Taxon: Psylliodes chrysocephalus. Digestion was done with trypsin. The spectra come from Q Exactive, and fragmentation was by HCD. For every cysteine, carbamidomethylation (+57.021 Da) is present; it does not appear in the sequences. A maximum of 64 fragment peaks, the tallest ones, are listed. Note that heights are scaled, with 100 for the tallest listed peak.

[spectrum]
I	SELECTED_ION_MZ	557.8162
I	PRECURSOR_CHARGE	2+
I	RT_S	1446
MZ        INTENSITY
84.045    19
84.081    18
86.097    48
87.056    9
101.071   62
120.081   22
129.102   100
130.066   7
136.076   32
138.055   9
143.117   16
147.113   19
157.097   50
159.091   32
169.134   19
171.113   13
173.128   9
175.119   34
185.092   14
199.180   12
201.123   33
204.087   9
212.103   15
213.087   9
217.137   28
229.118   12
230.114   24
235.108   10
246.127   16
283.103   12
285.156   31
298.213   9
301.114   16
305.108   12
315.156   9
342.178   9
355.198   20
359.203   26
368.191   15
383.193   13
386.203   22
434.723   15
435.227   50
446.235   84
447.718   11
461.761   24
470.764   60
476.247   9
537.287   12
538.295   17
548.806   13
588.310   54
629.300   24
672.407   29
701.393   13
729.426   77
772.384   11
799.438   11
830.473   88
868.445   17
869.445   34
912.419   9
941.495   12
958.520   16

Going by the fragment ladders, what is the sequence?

The precursor ion at m/z 557.8162 carries charge 2+, so its neutral mass is 1113.618 Da.

Beginning at water plus a proton (19.018), read the y ions from the C-terminus:
y1 175.119: +156.101 = R
y3 359.203: +184.084 = a gap that fits P + S (order open)
y4 446.235: +87.032 = S
y6 672.407: +226.172 = possibly L/I + L/I
y7 729.426: +57.019 = G
y8 830.473: +101.047 = T
Beyond the last y ion, up to the whole peptide (MH+): 284.15 = a gap that fits Q + R (order open)

b ions in order from the N-terminus, measured from a proton (1.007):
b ion 157.097: +156.090 = a gap that fits R, or G + V (order open)
b ion 285.156: +128.059 = Q
b ion 386.203: +101.047 = T

Together the steps give <156.090>QTG<226.172>S<184.084>R, with each open stretch written as its mass.

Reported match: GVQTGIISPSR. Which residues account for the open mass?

Gap 156.090 -> GV (156.090)
Gap 226.172 -> II (226.168)
Gap 184.084 -> PS (184.085)
Calculated mass 1113.614 Da; observed 1113.618 Da.

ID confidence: confident, 99%
Marked peaks:
a2+: 129.102
y8+: 830.473
y4+: 446.235
y7+: 729.426
Imm-Q: 101.071
y9-H2O++: 470.764
b2+: 157.097
Imm-L/I: 86.097
y1+: 175.119
internal IS: 201.123
b3+: 285.156
y6+: 672.407
y3+: 359.203
internal QT: 230.114
b4+: 386.203
Imm-Q-NH3: 84.045
b6-H2O+: 538.295
internal GI-CO: 143.117
internal QT-H2O: 212.103
b4-H2O+: 368.191
internal SP: 185.092
precursor-H2O++: 548.806
internal GI: 171.113
y3-NH3+: 342.178
internal IS-CO: 173.128